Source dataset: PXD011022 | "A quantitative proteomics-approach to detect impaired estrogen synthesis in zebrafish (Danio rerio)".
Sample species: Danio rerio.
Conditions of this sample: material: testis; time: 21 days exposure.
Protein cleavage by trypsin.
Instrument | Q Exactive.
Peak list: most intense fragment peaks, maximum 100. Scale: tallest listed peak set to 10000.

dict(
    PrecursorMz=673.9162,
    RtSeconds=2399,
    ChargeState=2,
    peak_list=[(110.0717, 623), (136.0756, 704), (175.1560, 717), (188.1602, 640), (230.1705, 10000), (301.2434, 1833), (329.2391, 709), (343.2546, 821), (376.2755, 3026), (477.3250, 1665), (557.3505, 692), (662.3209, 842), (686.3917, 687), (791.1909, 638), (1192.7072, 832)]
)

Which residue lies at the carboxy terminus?
It is lysine (K).

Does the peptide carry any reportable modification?
Yes, the peptide carries a TMT 6/10/11-plex tag on the N-terminus and a TMT 6/10/11-plex tag on K8.

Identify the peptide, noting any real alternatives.
(+229.16)-VLDEALTK(+229.16) (prob. 0.99)

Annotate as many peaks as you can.
230.1705 whole tag; 301.2434 a1; 329.2391 b1; 376.2755 y1; 477.3250 y2; 557.3505 b3; 686.3917 b4

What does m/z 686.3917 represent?
Identity of m/z 686.3917: b4 - the first 4 residues (VLDE), charge 1+.

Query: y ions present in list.
y1 and y2.

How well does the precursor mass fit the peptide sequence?
That is an error of -3.3 ppm, since the calculated m/z is 673.9184.